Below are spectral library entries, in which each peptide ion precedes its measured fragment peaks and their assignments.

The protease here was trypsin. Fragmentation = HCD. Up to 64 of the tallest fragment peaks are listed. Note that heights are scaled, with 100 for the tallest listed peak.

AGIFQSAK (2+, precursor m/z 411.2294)
86.0967 100 "immonium L/I"
580.3073 17 "y5"
143.1176 14 "internal-GI-CO"
120.0807 14 "immonium F"
72.0812 13
129.1021 13 "y1-H2O"
147.1125 12 "y1"
173.1281 10
84.0811 10 "immonium K-NH3"
101.0711 9 "a2"
305.1809 9 "y3"
70.0656 8
130.0861 7 "y1-NH3"
129.0657 7 "b2"
74.0605 6
110.0713 5
276.1338 4 "internal-FQ"
136.0754 4
84.0447 4 "immonium Q-NH3"
433.2393 4 "y4"
750.4122 4 "y7"
200.1389 3 "y2-H2O"
69.0704 3
233.1642 3 "internal-IF-CO"
242.1493 3 "b3"
218.1494 3 "y2"
416.2138 2 "y4-NH3"
285.1334 2
623.3380 2
310.1750 2
201.1231 2 "y2-NH3"
415.2287 2 "y4-H2O"
175.1185 2
102.0551 2
693.3907 2 "y6"
185.1643 2
165.1020 2
141.1018 2
204.1339 2
171.1124 2 "internal-GI"
476.2597 1
358.2088 1
157.1332 1
75.0557 1
197.1284 1
98.0966 1
486.2417 1
155.1175 1
87.0556 1
159.0915 1
261.1573 1 "internal-IF"
60.0449 1 "immonium S"
177.1019 1
185.1281 1
267.1066 1
Conf.: high

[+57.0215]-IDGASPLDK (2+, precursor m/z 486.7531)
143.1176 100 "a1"
86.0967 30 "immonium L/I"
230.1493 19
802.3919 14 "y8"
472.2753 13 "y4"
687.3651 11 "y7"
260.1960 10
258.1440 10 "a2"
75.0557 9
98.0966 9
70.0655 9 "immonium P"
131.0813 9
714.3872 9
147.1124 8 "y1"
129.1021 8 "y1-H2O"
227.1747 8
262.1389 6 "y2"
326.1698 6 "internal-PLD"
72.0812 6
185.1279 6
84.0810 6 "immonium K-NH3"
158.0921 5
559.3080 5 "y5"
286.1387 5 "b2"
136.0755 5
175.1186 3
120.0807 3
130.0862 3 "y1-NH3"
86.0603 3
213.1229 3
199.1799 3
586.3297 3
386.2022 3
74.0604 3
241.1173 3
101.0711 2
198.1226 2
187.1437 2
697.3636 2
214.1541 2
756.3135 2
814.3850 2
413.2010 2 "internal-SPLD"
110.0714 2
228.1337 2
343.1599 2 "b3"
197.1279 2
242.1857 2
323.1696 2
784.3821 2 "y8-H2O"
84.0446 2
298.1393 2
113.0708 2
244.1314 1 "y2-H2O"
102.0551 1
200.1387 1
186.1218 1
183.1485 1
627.2728 1
212.1382 1
470.2346 1
373.2801 1
127.0865 1
185.0914 1 "internal-SP"
Conf.: fairly high

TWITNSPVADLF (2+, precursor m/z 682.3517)
120.0809 100 "immonium F"
288.1339 63 "b2"
166.0862 51 "y1"
383.1924 45 "internal-PVAD"
129.1023 37
260.1392 35 "a2"
136.0757 27
201.1233 24 "internal-DL-CO"
279.1701 23 "y2"
685.3267 22 "b6-H2O"
110.0716 20
703.3420 19 "b6"
401.2163 18 "b3"
169.1335 13 "internal-PV-CO"
143.1179 13 "internal-VA-CO"
197.1287 13 "internal-PV"
129.0660 13
159.0919 12 "immonium W"
229.1183 12 "internal-DL"
470.2223 11
254.1140 10
187.0867 9
268.1657 9 "internal-PVA"
175.1190 9
101.0711 9
187.0710 8 "internal-AD"
169.0969 8
303.1291 8 "internal-TNS"
102.0555 8
667.3135 7
167.0923 7
272.1246 7
668.3017 7
391.6921 7
130.0653 7
239.0944 7
284.1606 6 "internal-SPV"
215.1391 6 "internal-IT"
225.0426 6
502.2631 6 "b4"
132.0807 6
254.1503 6
141.1022 6
1068.4961 5 "b10-NH3"
216.0977 5 "internal-TN"
299.0614 5
378.1878 5
484.2556 5 "b4-H2O"
978.4913 5
185.1647 5
171.1127 5 "internal-VA"
130.0864 5
201.0869 5
157.1333 5
173.1286 5
452.2120 4
661.3544 4 "y6"
416.2119 4 "internal-ITNS"
468.2801 4
400.6988 4
899.4594 4 "b8"
798.4005 4
183.0766 4
300.1529 4 "internal-ADL"
Conf.: high